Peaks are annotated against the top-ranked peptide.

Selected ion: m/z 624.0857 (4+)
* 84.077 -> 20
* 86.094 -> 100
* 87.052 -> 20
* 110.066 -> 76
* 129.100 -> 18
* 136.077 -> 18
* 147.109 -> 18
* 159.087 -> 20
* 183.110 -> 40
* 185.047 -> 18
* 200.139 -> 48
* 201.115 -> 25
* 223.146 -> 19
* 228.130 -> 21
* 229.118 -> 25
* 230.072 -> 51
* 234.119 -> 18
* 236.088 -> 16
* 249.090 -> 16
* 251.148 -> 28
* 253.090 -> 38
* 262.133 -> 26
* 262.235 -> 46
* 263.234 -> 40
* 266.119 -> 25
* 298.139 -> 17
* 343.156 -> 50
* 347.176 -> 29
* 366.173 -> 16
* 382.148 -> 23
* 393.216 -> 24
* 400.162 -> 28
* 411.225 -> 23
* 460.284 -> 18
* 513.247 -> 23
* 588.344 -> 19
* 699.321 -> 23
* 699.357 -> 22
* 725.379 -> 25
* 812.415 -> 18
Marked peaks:
ion	m/z
y4	460.284
y5 +Q	588.344
b2 +LD	229.118
b3 +N	343.156
y7-NH3++	411.225
int(FDH)	400.162
int(FDHL)	513.247
L/I immonium	86.094
Sequence: LDNIIWFDHLSTTVIHQVVDK, 60%

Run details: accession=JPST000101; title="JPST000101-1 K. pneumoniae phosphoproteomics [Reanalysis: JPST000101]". Sample from Klebsiella pneumoniae. Experimental condition: extract: phosphopeptide enrichment. The digesting enzyme was trypsin. Mass spectrometer: TripleTOF 5600.